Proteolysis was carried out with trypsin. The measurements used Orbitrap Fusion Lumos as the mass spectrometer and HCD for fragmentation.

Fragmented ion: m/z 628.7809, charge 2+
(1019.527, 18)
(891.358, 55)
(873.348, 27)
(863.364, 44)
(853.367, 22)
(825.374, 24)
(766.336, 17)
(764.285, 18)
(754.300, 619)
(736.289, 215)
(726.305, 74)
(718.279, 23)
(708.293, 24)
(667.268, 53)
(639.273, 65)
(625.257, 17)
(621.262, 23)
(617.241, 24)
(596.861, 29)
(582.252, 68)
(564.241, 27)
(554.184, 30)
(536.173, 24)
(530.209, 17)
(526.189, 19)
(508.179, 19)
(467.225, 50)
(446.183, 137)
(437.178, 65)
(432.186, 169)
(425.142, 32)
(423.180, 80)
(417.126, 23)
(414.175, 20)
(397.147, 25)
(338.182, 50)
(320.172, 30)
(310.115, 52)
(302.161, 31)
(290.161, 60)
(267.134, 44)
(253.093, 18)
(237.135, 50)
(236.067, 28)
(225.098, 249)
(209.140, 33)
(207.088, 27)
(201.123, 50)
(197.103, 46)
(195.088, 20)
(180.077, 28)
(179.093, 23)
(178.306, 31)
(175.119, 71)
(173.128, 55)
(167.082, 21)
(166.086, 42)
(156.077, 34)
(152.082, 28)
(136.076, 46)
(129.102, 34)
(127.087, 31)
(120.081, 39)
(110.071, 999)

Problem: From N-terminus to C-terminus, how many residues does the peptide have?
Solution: The peptide has 11 residues.

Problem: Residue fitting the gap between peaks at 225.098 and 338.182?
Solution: Delta = 113.084; match: leucine or isoleucine (L/I) (residue mass 113.084).

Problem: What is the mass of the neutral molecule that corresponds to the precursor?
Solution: (m/z − 1.00728) × 2 = 1255.547 Da.

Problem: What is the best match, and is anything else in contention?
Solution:
#1 HSLEDGDHVTF, 0.99

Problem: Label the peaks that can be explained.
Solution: 110.071 is Imm-H | 754.300 is b7 | 225.098 is b2 | 736.289 is b7-18 | 446.183 is b8^2 | 726.305 is a7 | 582.252 is b5 | 639.273 is b6 | 437.178 is b8-18^2 | 891.358 is b8 | 173.128 is int(SL-28) | 310.115 is int(GDH) | 467.225 is b4 | 237.135 is int(HV) | 338.182 is b3 | 201.123 is int(SL) | 197.103 is a2 | 267.134 is y2 | 863.364 is a8 | 166.086 is y1 | 120.081 is Imm-F | 209.140 is int(HV-28) | 425.142 is int(DGDH) | 320.172 is b3-18 | 873.348 is b8-18 | 207.088 is b2-18 | 564.241 is b5-18 | 417.126 is int(EDGD) | 621.262 is b6-18 | 253.093 is int(DH)

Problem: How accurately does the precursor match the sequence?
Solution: The error is +0.3 ppm, given a calculated m/z of 628.7807.

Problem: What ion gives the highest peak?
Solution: m/z 110.071 is assigned as Imm-H, that is, the immonium ion of histidine.

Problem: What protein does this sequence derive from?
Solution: Ubiquitin-activating enzyme E1 (O3P69_005129, A0AAW0UA17), residues 200 to 210.